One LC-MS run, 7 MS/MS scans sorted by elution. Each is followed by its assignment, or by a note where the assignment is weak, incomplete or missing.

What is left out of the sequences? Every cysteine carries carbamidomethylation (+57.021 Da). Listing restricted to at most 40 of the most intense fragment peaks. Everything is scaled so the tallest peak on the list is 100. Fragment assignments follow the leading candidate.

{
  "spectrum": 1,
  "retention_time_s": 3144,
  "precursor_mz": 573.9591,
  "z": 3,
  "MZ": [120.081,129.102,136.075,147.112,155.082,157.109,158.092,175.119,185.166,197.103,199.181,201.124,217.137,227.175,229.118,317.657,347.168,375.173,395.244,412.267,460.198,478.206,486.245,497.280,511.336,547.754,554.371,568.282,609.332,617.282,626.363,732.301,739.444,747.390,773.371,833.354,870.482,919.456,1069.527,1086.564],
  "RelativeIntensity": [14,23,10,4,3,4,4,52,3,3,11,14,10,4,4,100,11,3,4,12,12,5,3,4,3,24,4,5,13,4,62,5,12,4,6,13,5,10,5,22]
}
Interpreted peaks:
157.109 y1-18
158.092 y1-17
175.119 y1
201.124 internal DL-28
229.118 internal DL
317.657 y5^2
347.168 y3
375.173 y6^2
395.244 b4-17
412.267 b4
460.198 internal DMRG
486.245 y4-17
511.336 b5
547.754 y9^2
568.282 p-17^3
609.332 b6-17
617.282 y5-17
626.363 b6
732.301 y6-17
739.444 b7
773.371 b14^2
833.354 y7-17
870.482 b8
1069.527 b10-17
1086.564 b10
Peptide: R[+14.0157]GIAVDLMTDMRGDR (65%)
Observed mass: 1718.855 Da

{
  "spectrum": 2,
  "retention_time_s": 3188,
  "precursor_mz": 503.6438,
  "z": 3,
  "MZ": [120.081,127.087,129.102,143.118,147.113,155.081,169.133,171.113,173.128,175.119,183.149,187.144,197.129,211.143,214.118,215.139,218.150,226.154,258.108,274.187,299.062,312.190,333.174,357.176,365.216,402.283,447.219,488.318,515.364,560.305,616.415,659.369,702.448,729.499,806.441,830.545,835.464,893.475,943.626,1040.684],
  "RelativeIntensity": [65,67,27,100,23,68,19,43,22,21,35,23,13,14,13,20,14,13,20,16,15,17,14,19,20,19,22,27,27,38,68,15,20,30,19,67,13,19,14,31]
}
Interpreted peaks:
127.087 a2
129.102 y1-18
147.113 y1
155.081 b2
226.154 a3
312.190 internal TPI
515.364 y4
616.415 y5
729.499 y6
830.545 y7
943.626 y8
1040.684 y9
Peptide: GPVNTPITLTVVR[+14.0157]K (75%)
Observed mass: 1507.910 Da

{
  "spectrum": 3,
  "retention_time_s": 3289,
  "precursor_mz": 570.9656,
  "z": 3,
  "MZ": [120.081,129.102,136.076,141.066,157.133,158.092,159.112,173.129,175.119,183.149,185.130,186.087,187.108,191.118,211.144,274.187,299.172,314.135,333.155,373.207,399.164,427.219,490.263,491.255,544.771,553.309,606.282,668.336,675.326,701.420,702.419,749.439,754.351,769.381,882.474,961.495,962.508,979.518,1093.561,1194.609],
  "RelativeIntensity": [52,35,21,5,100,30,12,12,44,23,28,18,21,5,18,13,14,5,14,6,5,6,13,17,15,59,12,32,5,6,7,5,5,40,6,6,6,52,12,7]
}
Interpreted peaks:
120.081 F immonium
136.076 Y immonium
157.133 a2
158.092 y1-17
175.119 y1
183.149 internal PL-28
185.130 b2
186.087 internal NA
211.144 internal PL
299.172 b3
333.155 internal NAF
427.219 internal PLTN[+0.9840]
490.263 y8^2
553.309 y4
668.336 y5
769.381 y6
882.474 y7
979.518 y8
1093.561 y9
1194.609 y10
Peptide: AINAFTNPLTN[+0.9840]SYKR (99%)
Mods: deamidation on N11
Observed mass: 1709.875 Da

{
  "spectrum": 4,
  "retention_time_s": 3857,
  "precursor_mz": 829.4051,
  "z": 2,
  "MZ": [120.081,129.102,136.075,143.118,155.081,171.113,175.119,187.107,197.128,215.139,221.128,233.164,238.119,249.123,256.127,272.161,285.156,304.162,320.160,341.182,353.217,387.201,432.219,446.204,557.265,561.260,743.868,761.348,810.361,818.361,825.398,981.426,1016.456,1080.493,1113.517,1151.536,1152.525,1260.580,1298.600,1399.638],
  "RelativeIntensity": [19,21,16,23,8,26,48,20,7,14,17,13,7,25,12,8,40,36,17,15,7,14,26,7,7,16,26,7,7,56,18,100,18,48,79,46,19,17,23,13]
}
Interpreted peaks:
120.081 F immonium
136.075 Y immonium
143.118 internal GI-28
171.113 internal GI
175.119 y1
197.128 internal IT-18
215.139 internal IT
221.128 internal TF-28
249.123 internal TF
272.161 internal GIT
304.162 y2
320.160 internal TFA
341.182 b4-18
432.219 y4
561.260 y5
761.348 y7
818.361 y8
981.426 y9
1080.493 y10
1151.536 y11
1298.600 y12
1399.638 y13
Peptide: SGITFAVYGAEEAGER selected as M+1 (90%)
Mods: none
Observed mass: 1656.796 Da (M+1 peak)

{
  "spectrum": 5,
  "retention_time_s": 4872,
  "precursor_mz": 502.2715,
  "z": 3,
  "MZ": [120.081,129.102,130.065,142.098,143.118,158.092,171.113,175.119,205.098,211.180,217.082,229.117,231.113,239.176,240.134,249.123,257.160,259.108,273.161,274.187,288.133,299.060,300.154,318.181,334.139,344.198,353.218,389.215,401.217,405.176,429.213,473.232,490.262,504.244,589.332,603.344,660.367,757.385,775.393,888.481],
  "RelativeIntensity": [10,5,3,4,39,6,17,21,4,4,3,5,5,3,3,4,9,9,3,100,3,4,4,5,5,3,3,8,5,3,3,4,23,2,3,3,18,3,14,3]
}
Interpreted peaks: none made
Peptide: not identified
Observed mass: 1503.793 Da

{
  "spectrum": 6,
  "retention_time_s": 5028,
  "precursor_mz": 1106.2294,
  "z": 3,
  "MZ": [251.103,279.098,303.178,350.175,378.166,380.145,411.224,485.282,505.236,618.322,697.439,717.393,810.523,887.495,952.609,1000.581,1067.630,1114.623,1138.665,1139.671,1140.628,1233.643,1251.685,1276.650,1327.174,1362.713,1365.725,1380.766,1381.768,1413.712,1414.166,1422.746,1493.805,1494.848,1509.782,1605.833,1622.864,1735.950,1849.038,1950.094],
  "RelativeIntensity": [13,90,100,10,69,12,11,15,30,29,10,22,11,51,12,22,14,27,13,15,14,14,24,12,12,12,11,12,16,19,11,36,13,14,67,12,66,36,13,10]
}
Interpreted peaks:
251.103 a2
279.098 b2
303.178 y2
350.175 a3
378.166 b3
505.236 y4
618.322 y5
717.393 y6
1276.650 y24^2
1327.174 y25^2
1950.094 y18
Peptide: YDVLTATSADEAESLILSGNHNIALVISDQR selected as M+1 (90%)
Mods: none
Observed mass: 3315.666 Da (M+1 peak)

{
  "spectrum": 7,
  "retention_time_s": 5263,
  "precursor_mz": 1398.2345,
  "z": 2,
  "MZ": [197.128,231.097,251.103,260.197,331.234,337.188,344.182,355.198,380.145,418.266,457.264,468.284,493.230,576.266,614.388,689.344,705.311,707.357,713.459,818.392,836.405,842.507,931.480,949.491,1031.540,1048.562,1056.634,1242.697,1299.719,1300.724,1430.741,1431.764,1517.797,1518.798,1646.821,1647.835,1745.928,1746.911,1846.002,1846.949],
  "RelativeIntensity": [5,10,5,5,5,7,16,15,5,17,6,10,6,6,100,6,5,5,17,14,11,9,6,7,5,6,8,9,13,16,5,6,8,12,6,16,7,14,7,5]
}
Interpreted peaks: none made
Peptide: unassigned
Observed mass: 2794.454 Da

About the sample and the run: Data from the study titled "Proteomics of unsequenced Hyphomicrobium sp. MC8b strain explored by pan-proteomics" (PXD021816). Species: Hyphomicrobium sp. MC8b. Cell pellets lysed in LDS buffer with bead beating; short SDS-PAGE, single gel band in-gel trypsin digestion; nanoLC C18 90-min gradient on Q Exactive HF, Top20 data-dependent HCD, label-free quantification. Experimental condition: strain: MC8b; material: cells; medium: mineral minimal medium; time: exponential phase; genome: PRJEB40967. The proteins had been digested by trypsin. The instrument used was Q Exactive HF.